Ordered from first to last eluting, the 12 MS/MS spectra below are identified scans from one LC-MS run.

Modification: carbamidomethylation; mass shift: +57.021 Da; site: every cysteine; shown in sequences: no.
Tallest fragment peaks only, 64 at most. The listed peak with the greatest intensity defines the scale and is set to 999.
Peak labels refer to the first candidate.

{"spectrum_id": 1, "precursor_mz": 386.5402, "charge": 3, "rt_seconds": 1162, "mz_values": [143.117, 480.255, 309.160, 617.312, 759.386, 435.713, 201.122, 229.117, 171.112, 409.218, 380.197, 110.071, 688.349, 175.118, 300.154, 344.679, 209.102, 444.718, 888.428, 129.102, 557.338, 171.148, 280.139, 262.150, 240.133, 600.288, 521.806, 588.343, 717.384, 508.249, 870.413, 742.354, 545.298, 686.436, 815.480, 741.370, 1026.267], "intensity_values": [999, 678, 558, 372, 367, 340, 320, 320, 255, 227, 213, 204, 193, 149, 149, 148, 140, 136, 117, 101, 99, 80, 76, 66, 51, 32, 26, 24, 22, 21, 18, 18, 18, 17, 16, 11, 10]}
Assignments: y1+ +R at 175.118; y2+ +S at 262.150; y3+ +F at 409.218; y4+ +A at 480.255; y5+ +H at 617.312; y5++ at 309.160; y6+ +A at 688.349; y6++ at 344.679; y7+ +A at 759.386; y7++ at 380.197; y8+ +E at 888.428; y8++ at 444.718; b2+ +AV at 171.112; y5-NH3+ at 600.288; y5-H2O++ at 300.154; y7-H2O+ at 741.370; y7-NH3+ at 742.354; y8-H2O+ at 870.413; y8-H2O++ at 435.713; a2+ at 143.117; int. VE-CO at 201.122; int. AH at 209.102; int. VE at 229.117; int. AAH at 280.139; imm(H) at 110.071
Sequence: AVVEAAHAFSR (99%)
Calculated mass: 1156.5989 Da
Explained intensity: 93%
From protein: NAD(P) transhydrogenase subunit alpha (MSMEI_0106, I7FCH0)
Precursor neutral mass: 1156.599 Da

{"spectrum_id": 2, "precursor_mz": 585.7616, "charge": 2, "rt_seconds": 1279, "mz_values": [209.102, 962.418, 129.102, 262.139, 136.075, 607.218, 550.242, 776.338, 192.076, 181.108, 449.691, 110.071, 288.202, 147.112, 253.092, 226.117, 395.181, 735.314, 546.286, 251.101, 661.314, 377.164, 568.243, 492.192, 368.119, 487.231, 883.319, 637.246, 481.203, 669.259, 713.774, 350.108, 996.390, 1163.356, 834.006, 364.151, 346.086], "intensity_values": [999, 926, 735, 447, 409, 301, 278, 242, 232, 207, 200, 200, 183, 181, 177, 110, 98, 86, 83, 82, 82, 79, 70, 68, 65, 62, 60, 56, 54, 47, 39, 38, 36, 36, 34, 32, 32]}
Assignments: y2+ +LR at 288.202; y4+ +EE at 546.286; y5+ +D at 661.314; y6+ +D at 776.338; y7+ +W at 962.418; y8++ +H at 550.242; b2+ +AH at 209.102; b3+ +W at 395.181; b7+ at 883.319; b5-H2O+ at 607.218; a2+ at 181.108; imm(H) at 110.071
Sequence: AHWDDEELR (99%)
Calculated mass: 1169.5102 Da
Explained intensity: 52%
Precursor neutral mass: 1169.509 Da

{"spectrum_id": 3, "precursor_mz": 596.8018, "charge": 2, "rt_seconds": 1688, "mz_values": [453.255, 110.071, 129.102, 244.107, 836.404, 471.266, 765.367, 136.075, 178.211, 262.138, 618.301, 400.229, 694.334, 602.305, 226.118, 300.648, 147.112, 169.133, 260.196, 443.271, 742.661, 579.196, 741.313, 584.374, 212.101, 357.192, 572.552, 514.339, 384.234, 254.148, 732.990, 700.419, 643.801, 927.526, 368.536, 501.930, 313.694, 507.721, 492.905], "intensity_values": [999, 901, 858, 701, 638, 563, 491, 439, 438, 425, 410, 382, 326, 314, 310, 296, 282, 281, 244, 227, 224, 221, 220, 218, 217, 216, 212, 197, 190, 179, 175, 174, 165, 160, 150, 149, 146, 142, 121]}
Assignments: y6+ at 694.334; y7+ +A at 765.367; y8+ +A at 836.404; b2+ +GW at 244.107; b3+ +I at 357.192
Sequence: GWIAATTSTER (90%)
Calculated mass: 1191.5884 Da
Explained intensity: 18%
From protein: Propane 2-monooxygenase operon transcriptional activator MimR (mimR, A0QTU7)
Precursor neutral mass: 1191.589 Da

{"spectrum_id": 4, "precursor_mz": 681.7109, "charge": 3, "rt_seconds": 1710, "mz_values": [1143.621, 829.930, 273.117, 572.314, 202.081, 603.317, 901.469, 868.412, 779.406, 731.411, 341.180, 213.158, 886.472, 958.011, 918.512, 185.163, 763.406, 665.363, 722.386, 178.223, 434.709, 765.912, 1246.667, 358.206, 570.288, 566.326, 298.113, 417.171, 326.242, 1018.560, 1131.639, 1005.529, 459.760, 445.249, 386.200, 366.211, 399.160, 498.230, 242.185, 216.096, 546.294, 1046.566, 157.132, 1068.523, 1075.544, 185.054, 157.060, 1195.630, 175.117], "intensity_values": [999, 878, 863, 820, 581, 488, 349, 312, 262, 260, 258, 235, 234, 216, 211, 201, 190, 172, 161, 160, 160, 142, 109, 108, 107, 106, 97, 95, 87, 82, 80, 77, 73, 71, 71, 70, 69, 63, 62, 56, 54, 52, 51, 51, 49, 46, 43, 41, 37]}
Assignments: y1+ +R at 175.117; y5+ at 445.249; y6+ +T at 546.294; y7+ +G at 603.317; y8+ +K at 731.411; y8++ at 366.211; y11+ +STV at 1018.560; y12+ +L at 1131.639; y12++ at 566.326; y13+ +D at 1246.667; y16++ +NGI at 765.912; y19++ +AAE at 901.469; y20++ +L at 958.011; b2+ +KL at 242.185; b12-H2O+ at 1195.630; int. GTG at 216.096
Sequence: KLAAENGIDLSTVKGTGVGGR (99%)
Calculated mass: 2042.1120 Da
Explained intensity: 22%
From protein: Dihydrolipoamide acetyltransferase component of pyruvate dehydrogenase complex (sucB, I7GD73)
Precursor neutral mass: 2042.111 Da
Probable co-eluting peptide: IVLMSDGKETVPSNPDNPK (3+), giving b2+ at 213.158; b3+ at 326.242; y3+ at 358.206; y5+ at 570.288; y8+ at 868.412; y10+ at 1068.523

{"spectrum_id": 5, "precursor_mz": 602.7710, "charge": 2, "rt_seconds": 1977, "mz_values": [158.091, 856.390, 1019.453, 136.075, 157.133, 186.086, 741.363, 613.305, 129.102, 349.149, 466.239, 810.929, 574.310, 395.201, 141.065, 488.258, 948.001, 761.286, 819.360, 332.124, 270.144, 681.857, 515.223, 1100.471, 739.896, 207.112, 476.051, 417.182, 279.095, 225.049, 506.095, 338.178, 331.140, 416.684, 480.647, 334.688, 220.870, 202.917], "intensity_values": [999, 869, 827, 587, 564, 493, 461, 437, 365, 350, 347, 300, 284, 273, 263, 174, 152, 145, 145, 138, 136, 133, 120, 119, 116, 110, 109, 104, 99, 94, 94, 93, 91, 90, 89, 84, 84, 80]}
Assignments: y2+ +YR at 338.178; y3+ +G at 395.201; y4+ +A at 466.239; y5+ +F at 613.305; y6+ +Q at 741.363; y7+ +D at 856.390; y8+ +Y at 1019.453; b2+ +NA at 186.086; b3+ +Y at 349.149; b3-H2O+ at 331.140; b3-NH3+ at 332.124; a2+ at 158.091; int. YD at 279.095; imm(Y) at 136.075
Sequence: NAYDQFAGYR (99%)
Calculated mass: 1203.5309 Da
Explained intensity: 61%
From protein: ABC transporter domain protein (MSMEI_3568, I7GA58)
Precursor neutral mass: 1203.527 Da

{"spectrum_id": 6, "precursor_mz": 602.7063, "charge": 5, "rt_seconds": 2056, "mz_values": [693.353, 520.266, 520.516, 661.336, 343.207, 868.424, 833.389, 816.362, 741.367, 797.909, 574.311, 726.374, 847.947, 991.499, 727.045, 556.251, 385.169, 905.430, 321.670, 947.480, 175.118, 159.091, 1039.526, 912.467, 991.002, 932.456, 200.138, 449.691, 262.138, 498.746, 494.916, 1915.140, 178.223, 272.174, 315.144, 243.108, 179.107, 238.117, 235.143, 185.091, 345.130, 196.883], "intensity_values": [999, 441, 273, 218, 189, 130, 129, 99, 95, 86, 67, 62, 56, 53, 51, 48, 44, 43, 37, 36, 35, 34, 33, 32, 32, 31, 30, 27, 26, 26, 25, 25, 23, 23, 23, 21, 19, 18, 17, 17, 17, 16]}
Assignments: y1+ +R at 175.118; y3+ +PA at 343.207; y9++ at 498.746; y13++ at 741.367; y14++ +L at 797.909; y17++ +AEV at 947.480; y18++ +S at 991.002; y19++ +P at 1039.526; y19+++ at 693.353; y20+++ +V at 726.374; b3+ +AGW at 315.144; b7+ at 833.389; b8+ +V at 932.456; b7-NH3+ at 816.362; int. PS at 185.091; int. QN at 243.108; int. PSAE at 385.169; imm(W) at 159.091; y18++ 13C at 991.499
Sequence: AGWQNIYVPSAEVLHYKGHSTGRDPAR (90%)
Calculated mass: 3008.5005 Da
Explained intensity: 55%
Precursor neutral mass: 3008.495 Da

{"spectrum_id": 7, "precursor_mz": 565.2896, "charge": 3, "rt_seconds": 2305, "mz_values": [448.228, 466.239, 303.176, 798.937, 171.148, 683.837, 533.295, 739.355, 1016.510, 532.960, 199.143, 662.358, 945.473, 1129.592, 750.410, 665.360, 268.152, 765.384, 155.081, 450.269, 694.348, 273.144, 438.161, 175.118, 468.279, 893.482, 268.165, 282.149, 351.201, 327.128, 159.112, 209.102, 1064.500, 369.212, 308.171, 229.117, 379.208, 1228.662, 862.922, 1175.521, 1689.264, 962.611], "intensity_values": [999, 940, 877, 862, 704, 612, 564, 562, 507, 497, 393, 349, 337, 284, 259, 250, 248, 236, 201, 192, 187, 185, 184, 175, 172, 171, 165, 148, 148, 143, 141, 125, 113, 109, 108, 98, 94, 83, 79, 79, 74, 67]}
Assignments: y1+ +R at 175.118; y2+ +Q at 303.176; y5+ +YID at 694.348; y6+ +A at 765.384; y7+ +K at 893.482; y11++ at 683.837; b2+ +VV at 199.143; y12-H2O++ at 739.355; a2+ at 171.148; int. PND at 327.128
Sequence: VVEPNDFKAYIDQR (99%)
Calculated mass: 1692.8471 Da
Explained intensity: 32%
From protein: cytochrome-c oxidase (ctaC, I7GD63)
Precursor neutral mass: 1692.847 Da

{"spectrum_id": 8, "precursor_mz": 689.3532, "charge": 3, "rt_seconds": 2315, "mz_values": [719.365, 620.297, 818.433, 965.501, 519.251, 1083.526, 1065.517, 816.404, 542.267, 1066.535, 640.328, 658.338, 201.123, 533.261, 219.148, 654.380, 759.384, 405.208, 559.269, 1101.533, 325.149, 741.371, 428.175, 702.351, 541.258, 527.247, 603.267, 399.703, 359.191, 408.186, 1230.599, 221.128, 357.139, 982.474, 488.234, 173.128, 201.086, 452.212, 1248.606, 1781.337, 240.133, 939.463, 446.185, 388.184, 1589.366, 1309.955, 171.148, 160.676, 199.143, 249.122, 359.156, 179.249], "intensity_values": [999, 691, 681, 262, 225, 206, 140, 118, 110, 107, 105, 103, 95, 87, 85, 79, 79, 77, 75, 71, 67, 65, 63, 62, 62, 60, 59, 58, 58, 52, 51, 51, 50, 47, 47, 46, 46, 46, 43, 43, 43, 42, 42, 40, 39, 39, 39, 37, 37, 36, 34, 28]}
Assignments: y4+ at 405.208; y5+ +N at 519.251; y6+ +T at 620.297; y7+ +V at 719.365; y8+ +V at 818.433; y9+ +F at 965.501; b2+ +LS at 201.123; b4+ +GT at 359.191; b5+ +E at 488.234; b6+ +A at 559.269; b7+ +V at 658.338; b8+ +T at 759.384; b9+ +G at 816.404; b12+ +PST at 1101.533; b13+ +F at 1248.606; y4-NH3+ at 388.184; y6-NH3+ at 603.267; b3-H2O+ at 240.133; b6-H2O+ at 541.258; b7-H2O+ at 640.328; b8-H2O+ at 741.371; b11-H2O+ at 982.474; b12-H2O+ at 1083.526; b13-H2O+ at 1230.599; a2+ at 173.128; int. VV-CO at 171.148; int. VV at 199.143; int. EA at 201.086; int. TF-CO at 221.128; int. TF at 249.122; int. GTEA at 359.156
Sequence: LSGTEAVTGPSTFVVTNNGSK (99%)
Calculated mass: 2065.0328 Da
Explained intensity: 77%
From protein: UPF0409 lipoprotein (MSMEI_5270, I7FS93)
Precursor neutral mass: 2065.038 Da

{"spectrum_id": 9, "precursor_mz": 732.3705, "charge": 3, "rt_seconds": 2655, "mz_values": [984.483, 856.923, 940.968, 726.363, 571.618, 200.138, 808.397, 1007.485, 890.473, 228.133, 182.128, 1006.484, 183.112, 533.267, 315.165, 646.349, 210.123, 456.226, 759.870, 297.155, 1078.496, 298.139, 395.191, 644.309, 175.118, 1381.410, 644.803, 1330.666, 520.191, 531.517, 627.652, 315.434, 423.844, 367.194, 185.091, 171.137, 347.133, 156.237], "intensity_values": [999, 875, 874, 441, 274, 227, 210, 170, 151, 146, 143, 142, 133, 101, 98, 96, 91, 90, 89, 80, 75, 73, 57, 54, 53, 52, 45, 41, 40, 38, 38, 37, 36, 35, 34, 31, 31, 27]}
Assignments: y1+ +R at 175.118; y5+ at 533.267; y6+ +L at 646.349; y8+ +ML at 890.473; y13++ at 759.870; y14++ +P at 808.397; y15++ +P at 856.923; y17++ +PA at 940.968; y18++ +S at 984.483; b2+ +QV at 228.133; b3+ +S at 315.165; b2-H2O+ at 210.123; b3-H2O+ at 297.155; b3-NH3+ at 298.139; b4-NH3+ at 395.191; b12-H2O++ at 644.309; b12-NH3++ at 644.803; a2+ at 200.138; prec-H2O+++ at 726.363; int. SP at 185.091
Sequence: QVSPAPPPREMDMLLTAGER (90%)
Calculated mass: 2194.0875 Da
Explained intensity: 77%
From protein: Aspartokinase (ask, I7GFK4)
Precursor neutral mass: 2194.090 Da

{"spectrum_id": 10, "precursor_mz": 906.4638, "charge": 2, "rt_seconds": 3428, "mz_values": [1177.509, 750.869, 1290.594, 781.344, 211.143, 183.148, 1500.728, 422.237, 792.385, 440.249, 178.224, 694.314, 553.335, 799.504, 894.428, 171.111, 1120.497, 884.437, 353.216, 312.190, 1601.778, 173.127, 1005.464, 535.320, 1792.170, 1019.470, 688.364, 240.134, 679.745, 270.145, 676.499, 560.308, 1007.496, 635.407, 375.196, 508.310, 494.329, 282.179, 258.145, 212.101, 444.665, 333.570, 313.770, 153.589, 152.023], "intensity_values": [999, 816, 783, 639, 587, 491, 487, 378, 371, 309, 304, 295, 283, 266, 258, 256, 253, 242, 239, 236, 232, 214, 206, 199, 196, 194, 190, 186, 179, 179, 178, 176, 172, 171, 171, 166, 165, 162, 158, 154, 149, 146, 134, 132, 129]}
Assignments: y3+ +AER at 375.196; y6+ +AEI at 688.364; y9+ +DMA at 1005.464; y10+ +D at 1120.497; y11+ +G at 1177.509; y12+ +L at 1290.594; y14+ +PI at 1500.728; y14++ at 750.869; y15+ +T at 1601.778; b2+ +LP at 211.143; b3+ +T at 312.190; b6+ +PIL at 635.407; y15-H2O++ at 792.385; a2+ at 183.148; int. LG at 171.111
Sequence: LPTPILGDDMAAEIAER (99%)
Calculated mass: 1810.9135 Da
Explained intensity: 49%
From protein: Tetracenomycin polyketide synthesis O-methyltransferase TcmP (MSMEG_6473, A0R698)
Precursor neutral mass: 1810.913 Da

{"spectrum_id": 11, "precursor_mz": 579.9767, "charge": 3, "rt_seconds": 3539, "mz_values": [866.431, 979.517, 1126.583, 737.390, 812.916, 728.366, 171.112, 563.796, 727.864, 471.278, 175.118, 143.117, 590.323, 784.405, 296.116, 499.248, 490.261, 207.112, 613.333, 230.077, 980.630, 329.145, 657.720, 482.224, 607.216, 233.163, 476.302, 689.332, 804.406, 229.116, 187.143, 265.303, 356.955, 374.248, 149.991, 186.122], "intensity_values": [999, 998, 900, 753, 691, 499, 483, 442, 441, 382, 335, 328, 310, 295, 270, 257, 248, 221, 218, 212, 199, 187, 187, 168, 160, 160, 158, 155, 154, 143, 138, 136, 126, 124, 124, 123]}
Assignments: y1+ +R at 175.118; y3+ +AK at 374.248; y5+ +DT at 590.323; y6+ +F at 737.390; y7+ +E at 866.431; y8+ +L at 979.517; y8++ at 490.261; y9+ +F at 1126.583; y9++ at 563.796; y10++ +V at 613.333; y12++ +DN at 727.864; y13++ +L at 784.405; y14++ +G at 812.916; b2+ +LG at 171.112; y14-NH3++ at 804.406; a2+ at 143.117; int. LD at 229.116; int. DN at 230.077; int. DNV at 329.145; y12++ 13C at 728.366
Sequence: LGLDNVFLEFDTAKR (99%)
Calculated mass: 1736.9097 Da
Explained intensity: 75%
From protein: Oxidoreductase YqjQ (MSMEG_0771, A0QQI9)
Precursor neutral mass: 1736.908 Da

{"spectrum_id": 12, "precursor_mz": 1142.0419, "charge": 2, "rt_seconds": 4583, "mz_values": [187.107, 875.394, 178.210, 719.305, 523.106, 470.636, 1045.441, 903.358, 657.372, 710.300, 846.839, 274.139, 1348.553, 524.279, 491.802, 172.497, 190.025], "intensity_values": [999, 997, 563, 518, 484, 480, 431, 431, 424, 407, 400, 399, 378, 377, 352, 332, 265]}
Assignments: y2+ +PA at 187.107; y3+ +S at 274.139; b8+ at 903.358; b10+ +AA at 1045.441; b14++ at 719.305; b17++ +LQA at 875.394; b13-H2O+ at 1348.553; b14-H2O++ at 710.300
Sequence: EFM[Oxidation]GAHDVAAYSAALQAFLSPA (90%)
Calculated mass: 2282.0678 Da
Explained intensity: 55%
From protein: Probable M18 family aminopeptidase 2 (apeB, I7FLC6)
Precursor neutral mass: 2282.069 Da

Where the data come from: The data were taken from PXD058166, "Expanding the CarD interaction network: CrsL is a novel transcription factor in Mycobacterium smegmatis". Organism(s): Mycolicibacterium smegmatis. Sample details: material: cells; genotype: ApeB-FLAG; treatment: anhydrotetracycline induction; dose: 10 ng/mL anhydrotetracycline; time: stationary phase (24 h); medium: Middlebrook 7H9 with 0.2% glycerol and 0.05% Tween 80; extract: anti-FLAG immunoprecipitation eluate. enzyme=trypsin. Spectra were acquired by HCD fragmentation; the instrument was Orbitrap Fusion Lumos.